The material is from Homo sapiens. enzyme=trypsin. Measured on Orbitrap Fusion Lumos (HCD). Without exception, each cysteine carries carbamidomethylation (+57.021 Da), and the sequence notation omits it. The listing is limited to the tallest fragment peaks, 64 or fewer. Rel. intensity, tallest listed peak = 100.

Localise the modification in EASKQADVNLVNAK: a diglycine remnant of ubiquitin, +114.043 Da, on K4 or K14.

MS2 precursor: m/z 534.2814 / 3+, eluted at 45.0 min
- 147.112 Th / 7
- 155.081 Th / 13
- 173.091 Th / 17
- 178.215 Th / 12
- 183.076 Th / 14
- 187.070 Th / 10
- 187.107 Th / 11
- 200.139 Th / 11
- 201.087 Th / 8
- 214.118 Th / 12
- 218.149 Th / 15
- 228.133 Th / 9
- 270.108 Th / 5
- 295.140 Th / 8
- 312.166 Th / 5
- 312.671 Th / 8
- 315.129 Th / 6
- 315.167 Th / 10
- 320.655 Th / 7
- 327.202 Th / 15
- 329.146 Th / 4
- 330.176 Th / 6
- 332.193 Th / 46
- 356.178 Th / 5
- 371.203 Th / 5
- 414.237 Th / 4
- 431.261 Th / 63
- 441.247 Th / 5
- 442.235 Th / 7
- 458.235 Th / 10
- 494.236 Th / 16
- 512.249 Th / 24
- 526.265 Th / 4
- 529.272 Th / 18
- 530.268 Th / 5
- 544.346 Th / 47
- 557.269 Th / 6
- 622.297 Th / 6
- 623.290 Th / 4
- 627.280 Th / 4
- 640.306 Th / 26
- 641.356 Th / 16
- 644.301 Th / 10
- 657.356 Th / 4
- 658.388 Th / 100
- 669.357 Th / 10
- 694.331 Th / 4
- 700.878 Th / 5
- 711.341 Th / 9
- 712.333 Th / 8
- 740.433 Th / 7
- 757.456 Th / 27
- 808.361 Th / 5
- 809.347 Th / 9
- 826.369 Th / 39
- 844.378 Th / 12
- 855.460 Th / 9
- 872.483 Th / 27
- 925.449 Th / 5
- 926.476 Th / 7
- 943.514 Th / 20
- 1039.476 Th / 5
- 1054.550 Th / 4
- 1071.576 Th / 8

y4 at 431.261, y5 at 544.346 and y7 at 757.456 will fit K4 but will not fit K14. The residue carrying it is K4: EASK(+114.04)QADVNLVNAK.

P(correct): 99%
Ions assigned:
  658.388 y6
  431.261 y4
  544.346 y5
  332.193 y3
  826.369 b7-H2O
  757.456 y7
  872.483 y8
  640.306 b5-H2O
  512.249 b4-H2O
  943.514 y9
  529.272 internal ASK(+114.04)Q
  173.091 a2
  641.356 y6-NH3
  327.202 internal VNL
  218.149 y2
  183.076 b2-H2O
  214.118 internal VN
  844.378 b7
  200.139 y2-H2O
  315.167 y3-NH3
  458.235 internal SK(+114.04)Q
  187.070 internal AD
  228.133 internal NL
  711.341 b6-H2O
  855.460 y8-NH3
  1071.576 y10
  201.087 b2
  712.333 b6-NH3
  147.112 y1
  320.655 b5-H2O++
  740.433 y7-NH3
  557.269 internal K(+114.04)QAD
  315.129 internal QAD
  330.176 internal SK(+114.04)
  356.178 b6-H2O++
  371.203 internal K(+114.04)Q
  270.108 b3-H2O
  700.878 y12++
  1039.476 b9-H2O
  441.247 internal NLVN
  312.166 internal SK(+114.04)-H2O
  1054.550 y10-NH3
  657.356 y11++
  414.237 y4-NH3
  329.146 internal DVN